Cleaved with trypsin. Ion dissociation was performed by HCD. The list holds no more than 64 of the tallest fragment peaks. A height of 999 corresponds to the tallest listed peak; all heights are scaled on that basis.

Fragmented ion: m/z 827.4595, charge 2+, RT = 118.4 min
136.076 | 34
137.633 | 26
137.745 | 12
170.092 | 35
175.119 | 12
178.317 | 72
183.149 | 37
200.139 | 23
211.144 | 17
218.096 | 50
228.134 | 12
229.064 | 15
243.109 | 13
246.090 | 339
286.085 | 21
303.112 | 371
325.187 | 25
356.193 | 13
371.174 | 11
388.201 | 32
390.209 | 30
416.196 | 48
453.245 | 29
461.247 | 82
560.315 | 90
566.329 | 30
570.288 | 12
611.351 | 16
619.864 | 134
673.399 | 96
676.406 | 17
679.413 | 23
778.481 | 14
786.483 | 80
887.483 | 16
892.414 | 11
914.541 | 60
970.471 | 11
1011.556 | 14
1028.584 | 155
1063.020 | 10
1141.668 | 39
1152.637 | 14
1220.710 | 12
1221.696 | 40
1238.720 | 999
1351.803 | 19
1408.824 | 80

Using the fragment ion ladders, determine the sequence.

Precursor m/z 827.4595, charge 2+, neutral mass 1652.904 Da.

y series read C-terminus first; origin at water plus a proton (19.018):
y1 175.119: +156.101 = R
y3 390.209: +215.090 = possibly N + T, or Q + S (order not shown)
y4 461.247: +71.038 = A
y5 560.315: +99.068 = V
y6 673.399: +113.084 = L/I
y7 786.483: +113.084 = L/I
y8 914.541: +128.058 = Q
y9 1028.584: +114.043 = N
y10 1141.668: +113.084 = L/I
y11 1238.720: +97.052 = P
y12 1351.803: +113.083 = L/I
y13 1408.824: +57.021 = G
Subtracting the last y ion from MH+: 245.09 = possibly M + N (order not shown)

The b ions, taken from the N-terminus, build up from a proton (1.007):
b2 246.090: +245.083 = possibly M + N (order not shown)
b3 303.112: +57.022 = G
b4 416.196: +113.084 = L/I

Partial sequence: [245.083]GLPLNQLLVA[215.090]R. L = Leu or Ile.

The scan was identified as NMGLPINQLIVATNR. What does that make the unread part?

The gap of 245.083 is NM, calculated 245.083.
The gap of 215.090 is TN, calculated 215.091.
Peptide mass: 1652.903 Da (calculated).

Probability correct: 99%
Peak labels: [(175.119, "y_1+"), (183.149, "int(LP-CO)"), (200.139, "int(IN-CO)"), (211.144, "int(LP)"), (218.096, "a_2+"), (228.134, "int(IN)"), (229.064, "b_2-NH3+"), (243.109, "int(NQ)"), (246.090, "b_2+"), (286.085, "b_3-NH3+"), (303.112, "b_3+"), (325.187, "int(PIN)"), (356.193, "int(INQ)"), (388.201, "a_4+"), (390.209, "y_3+"), (416.196, "b_4+"), (453.245, "int(PINQ)"), (461.247, "y_4+"), (560.315, "y_5+"), (566.329, "int(PINQL)"), (611.351, "y_11-NH3++"), (619.864, "y_11++"), (673.399, "y_6+"), (676.406, "y_12++"), (679.413, "int(PINQLI)"), (786.483, "y_7+"), (914.541, "y_8+"), (1011.556, "y_9-NH3+"), (1028.584, "y_9+"), (1141.668, "y_10+"), (1220.710, "y_11-H2O+"), (1221.696, "y_11-NH3+"), (1238.720, "y_11+"), (1351.803, "y_12+"), (1408.824, "y_13+")]